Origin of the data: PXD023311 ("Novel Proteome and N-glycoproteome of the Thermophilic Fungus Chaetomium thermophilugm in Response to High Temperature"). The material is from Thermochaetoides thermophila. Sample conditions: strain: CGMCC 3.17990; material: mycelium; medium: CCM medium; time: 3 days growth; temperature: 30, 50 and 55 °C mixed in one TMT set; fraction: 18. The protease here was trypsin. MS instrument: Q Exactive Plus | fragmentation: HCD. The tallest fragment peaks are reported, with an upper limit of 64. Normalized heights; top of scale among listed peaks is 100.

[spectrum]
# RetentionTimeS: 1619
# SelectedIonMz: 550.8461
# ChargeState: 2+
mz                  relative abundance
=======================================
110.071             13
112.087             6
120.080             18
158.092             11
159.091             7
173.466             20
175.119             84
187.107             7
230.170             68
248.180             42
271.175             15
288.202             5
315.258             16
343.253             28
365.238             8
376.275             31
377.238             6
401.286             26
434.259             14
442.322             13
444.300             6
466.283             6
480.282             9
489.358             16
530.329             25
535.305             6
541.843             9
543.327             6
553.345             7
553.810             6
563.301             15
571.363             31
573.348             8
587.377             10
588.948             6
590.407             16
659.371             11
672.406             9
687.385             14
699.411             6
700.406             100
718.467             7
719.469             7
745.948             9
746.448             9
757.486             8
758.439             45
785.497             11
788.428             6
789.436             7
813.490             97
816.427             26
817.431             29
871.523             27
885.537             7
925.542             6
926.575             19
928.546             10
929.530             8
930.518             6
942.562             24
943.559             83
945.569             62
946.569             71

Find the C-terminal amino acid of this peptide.
Arginine, written R.

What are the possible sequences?
(tmt)-IVEELIR (prob. 99%)

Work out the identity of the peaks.
mz,ion
175.119,y1
288.202,y2
401.286,y3
530.329,y4
659.371,y5
758.439,y6
343.253,b1
442.322,b2
571.363,b3
700.406,b4
813.490,b5
926.575,b6
158.092,y1-NH3
271.175,y2-NH3
315.258,a1
785.497,a5
541.843,precursor-H2O++
112.087,imm R-NH3
230.170,intact tag

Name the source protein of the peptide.
Bromo domain-containing protein (CTHT_0058510, G0SCV5, Chaetomium thermophilum), residues 294 to 300.

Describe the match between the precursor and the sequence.
Computed m/z 550.8475, giving -2.5 ppm error.